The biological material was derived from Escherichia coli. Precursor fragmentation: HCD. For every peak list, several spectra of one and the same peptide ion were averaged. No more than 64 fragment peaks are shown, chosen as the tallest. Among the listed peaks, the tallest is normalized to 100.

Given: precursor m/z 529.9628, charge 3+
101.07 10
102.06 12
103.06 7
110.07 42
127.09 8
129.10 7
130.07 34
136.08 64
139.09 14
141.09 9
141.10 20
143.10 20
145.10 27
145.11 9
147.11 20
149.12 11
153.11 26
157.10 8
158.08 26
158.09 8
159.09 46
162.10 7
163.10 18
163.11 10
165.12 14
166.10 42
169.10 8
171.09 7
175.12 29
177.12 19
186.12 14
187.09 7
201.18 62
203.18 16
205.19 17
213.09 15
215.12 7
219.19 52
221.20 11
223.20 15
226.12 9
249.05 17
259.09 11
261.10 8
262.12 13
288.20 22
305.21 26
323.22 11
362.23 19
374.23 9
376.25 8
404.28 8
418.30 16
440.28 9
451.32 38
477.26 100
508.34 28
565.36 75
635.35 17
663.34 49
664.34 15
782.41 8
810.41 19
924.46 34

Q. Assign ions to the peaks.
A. y1 +K(+304.21) at 451.32, y2 +G at 508.34, y3 +G at 565.36, b1 +(+304.21)-G at 362.23, b2 +D at 477.26, b3 +W at 663.34, b4 +F at 810.41, b5 +N at 924.46, a3 at 635.35, a4 at 782.41, immonium W at 159.09, tag ion at 305.21, b3 13C at 664.34

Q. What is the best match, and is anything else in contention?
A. (+304.21)-GDWFNVGGK(+304.21)
Probability: 0.99
Could also be: nothing close